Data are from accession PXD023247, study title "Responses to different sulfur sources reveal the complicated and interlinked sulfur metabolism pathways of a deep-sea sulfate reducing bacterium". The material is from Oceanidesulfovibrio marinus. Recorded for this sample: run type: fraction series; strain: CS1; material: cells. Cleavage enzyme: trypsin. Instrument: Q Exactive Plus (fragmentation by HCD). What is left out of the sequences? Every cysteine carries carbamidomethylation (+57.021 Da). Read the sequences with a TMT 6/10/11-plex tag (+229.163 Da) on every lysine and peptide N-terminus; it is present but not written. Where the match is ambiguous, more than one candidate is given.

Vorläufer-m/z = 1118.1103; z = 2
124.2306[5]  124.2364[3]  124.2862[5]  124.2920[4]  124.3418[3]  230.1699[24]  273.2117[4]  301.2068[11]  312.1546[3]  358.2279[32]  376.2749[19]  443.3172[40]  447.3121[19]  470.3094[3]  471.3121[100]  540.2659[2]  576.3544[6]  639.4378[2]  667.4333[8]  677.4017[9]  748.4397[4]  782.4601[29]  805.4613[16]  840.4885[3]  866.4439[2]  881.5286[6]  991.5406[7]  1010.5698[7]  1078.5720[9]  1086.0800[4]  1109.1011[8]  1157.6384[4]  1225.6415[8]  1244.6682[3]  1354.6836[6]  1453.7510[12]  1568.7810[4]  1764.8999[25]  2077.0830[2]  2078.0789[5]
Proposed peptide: AGIPVDVEFSWGATEAK (confident, 99%)
Chemical formula: C97[13C]8H161N21[15N]2O30; Theoretical neutral mass: 2234.1989 Da; Precursor mass error: +3.2 ppm; Share of listed intensity explained: 92%; Backbone bonds with an ion: 15 of 16; Protein match: ATP phosphoribosyltransferase (hisG, A0A6P1ZJL5); Location: 137-153; Species: Oceanidesulfovibrio marinus; Measured neutral mass: 2234.206 Da; Order not fixed by the main ion series: P4-V5
Marked peaks: 230.1699 is cleaved tag, 273.2117 is a1, 301.2068 is b1, 312.1546 is internal PVD, 358.2279 is b2, 376.2749 is y1, 443.3172 is a3, 447.3121 is y2, 471.3121 is b3, 540.2659 is internal PVDVE, 576.3544 is y3, 639.4378 is a5, 667.4333 is b5, 677.4017 is y4, 748.4397 is y5, 782.4601 is b6, 805.4613 is y6, 881.5286 is b7, 991.5406 is y7, 1010.5698 is b8, 1078.5720 is y8, 1109.1011 is prec-18^2, 1157.6384 is b9, 1225.6415 is y9, 1244.6682 is b10, 1354.6836 is y10, 1453.7510 is y11, 1568.7810 is y12, 1764.8999 is y14